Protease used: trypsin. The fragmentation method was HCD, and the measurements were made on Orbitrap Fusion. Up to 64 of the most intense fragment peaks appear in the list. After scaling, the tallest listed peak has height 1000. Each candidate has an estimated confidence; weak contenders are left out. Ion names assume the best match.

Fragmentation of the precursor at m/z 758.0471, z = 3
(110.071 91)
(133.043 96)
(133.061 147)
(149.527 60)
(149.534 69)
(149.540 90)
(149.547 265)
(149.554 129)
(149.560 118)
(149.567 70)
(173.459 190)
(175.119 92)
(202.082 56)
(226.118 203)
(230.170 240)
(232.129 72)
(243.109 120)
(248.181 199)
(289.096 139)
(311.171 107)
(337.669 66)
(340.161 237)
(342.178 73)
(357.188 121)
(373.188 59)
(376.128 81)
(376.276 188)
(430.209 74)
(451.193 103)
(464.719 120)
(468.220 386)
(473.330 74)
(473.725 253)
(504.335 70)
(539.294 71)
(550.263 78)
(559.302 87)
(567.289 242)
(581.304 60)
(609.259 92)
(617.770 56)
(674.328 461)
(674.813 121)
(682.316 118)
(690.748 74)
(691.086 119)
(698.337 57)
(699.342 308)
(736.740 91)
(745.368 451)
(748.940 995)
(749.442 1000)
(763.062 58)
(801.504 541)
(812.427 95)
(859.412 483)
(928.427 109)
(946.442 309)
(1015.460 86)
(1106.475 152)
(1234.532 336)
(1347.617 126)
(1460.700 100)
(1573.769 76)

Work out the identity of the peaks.
* 133.061 = y1 +N
* 232.129 = y2 +V
* 699.342 = y6
* 812.427 = y7 +I
* 559.302 = b3 +[TMT6plex]-NTN
* 674.328 = b4 +D
* 745.368 = b5 +A
* 859.412 = b6 +N
* 946.442 = b7 +S
* 1106.475 = b8 +C[Carbamidomethyl]
* 1234.532 = b9 +Q
* 1347.617 = b10 +I
* 1460.700 = b11 +I
* 342.178 = y3-H2O
* 682.316 = y6-NH3
* 928.427 = b7-H2O
* 340.161 = int. PQN
* 376.128 = int. SC[Carbamidomethyl]Q
* 468.220 = int. PQNQ
* 567.289 = int. PQNQV
* 133.043 = Imm-C(cam)
* 230.170 = tag ion

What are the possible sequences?
[TMT6plex]-NTNDANSC[Carbamidomethyl]QIIIPQNQVN
Confidence: 0.99

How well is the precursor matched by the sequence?
Referenced to the computed m/z of 758.0445, the error is +3.4 ppm.

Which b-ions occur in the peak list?
b3, b4, b5, b6, b7, b8, b9, b10 and b11.